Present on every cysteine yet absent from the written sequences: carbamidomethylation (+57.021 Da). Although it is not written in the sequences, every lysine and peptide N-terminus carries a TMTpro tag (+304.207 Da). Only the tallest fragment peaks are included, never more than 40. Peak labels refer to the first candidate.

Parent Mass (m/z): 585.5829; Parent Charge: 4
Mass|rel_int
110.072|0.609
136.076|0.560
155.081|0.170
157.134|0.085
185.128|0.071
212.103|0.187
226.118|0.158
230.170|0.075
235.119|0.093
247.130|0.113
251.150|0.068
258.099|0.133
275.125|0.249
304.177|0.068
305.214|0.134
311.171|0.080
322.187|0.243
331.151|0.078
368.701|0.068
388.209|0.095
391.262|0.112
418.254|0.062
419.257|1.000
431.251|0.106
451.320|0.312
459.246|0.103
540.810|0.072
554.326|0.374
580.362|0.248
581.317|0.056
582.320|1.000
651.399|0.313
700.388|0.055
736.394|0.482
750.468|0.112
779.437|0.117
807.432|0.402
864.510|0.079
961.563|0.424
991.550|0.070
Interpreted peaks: 110.072 is immonium H | 136.076 is immonium Y | 155.081 is internal-PG | 157.134 is internal-AI-CO | 185.128 is internal-AI | 212.103 is internal-PN | 226.118 is internal-PGA | 235.119 is internal-HP | 247.130 is internal-HH-CO | 251.150 is internal-IH | 275.125 is internal-HH | 305.214 is intact tag | 311.171 is internal-PNV | 322.187 is internal-AIH | 388.209 is internal-IHH | 391.262 is a1 | 419.257 is b1 | 451.320 is y1 | 459.246 is internal-AIHH | 540.810 is y7-H2O++ | 554.326 is y13+++ | 580.362 is y2 | 582.320 is b2 | 651.399 is y3 | 736.394 is b4 | 750.468 is y4 | 779.437 is a5 | 807.432 is b5 | 864.510 is y5 | 961.563 is y6 | 991.550 is b7
Match: NYPGAIAIHHPNVAEK
Confidence: almost certain
Not ruled out: none
PTMs: only the fixed ones; Molecular formula: C94[13C]14H169N25[15N]4O28; Monoisotopic mass: 2338.3043 Da; Precursor error: -0.8 ppm; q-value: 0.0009; From protein: Protease 1 (P15636); Measured neutral mass: 2338.302 Da; Peptide ends: one end was not made by the enzyme

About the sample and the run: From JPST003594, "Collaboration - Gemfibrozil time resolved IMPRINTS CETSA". Taxon: Homo sapiens. Digestion enzyme: trypsin. Instrument: Q Exactive; fragmentation: HCD.